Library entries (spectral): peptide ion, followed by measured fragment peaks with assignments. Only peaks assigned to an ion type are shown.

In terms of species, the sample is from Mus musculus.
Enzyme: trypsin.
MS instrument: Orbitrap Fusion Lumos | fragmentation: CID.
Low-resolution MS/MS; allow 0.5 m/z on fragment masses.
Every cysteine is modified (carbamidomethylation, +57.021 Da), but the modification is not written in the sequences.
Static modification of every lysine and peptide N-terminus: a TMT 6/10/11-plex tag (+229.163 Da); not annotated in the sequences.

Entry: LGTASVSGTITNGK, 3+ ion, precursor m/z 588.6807
324.68	33	y4++
376.23	91	y1
381.16	29	y5++
423.21	41	b7++
433.22	242	y2
442.73	44	b8-H2O++
460.30	26	y7++
493.31	122	b9-H2O++
494.74	27	y8-H2O++
502.30	120	b9++
530.27	68	y3-NH3
547.27	213	y3
549.73	999	b10-H2O++
558.75	230	b10++
582.65	106	precursor-H2O+++
600.33	190	b11-H2O++
609.30	279	b11++
630.30	40	y4-H2O
648.35	491	y4
649.37	40	y4 M+1
657.42	81	b12-H2O++
694.98	110	b13++
758.35	62	b6
985.50	74	b9-H2O
1003.46	62	b9
Est. probability: 0.99

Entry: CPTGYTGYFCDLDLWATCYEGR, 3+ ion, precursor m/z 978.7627
390.22	237	b1
524.32	234	y4
684.18	548	y5
685.22	271	y5 M+1
785.33	890	y6
786.31	440	y6 M+1
808.36	293	b5
838.25	238	y7-H2O
856.28	999	y7
909.24	249	b6
946.88	769	b14++
1042.34	833	y8
1043.49	546	y8 M+1
1126.47	537	b17++
1129.49	520	b8
1276.47	211	b9
Est. probability: 0.99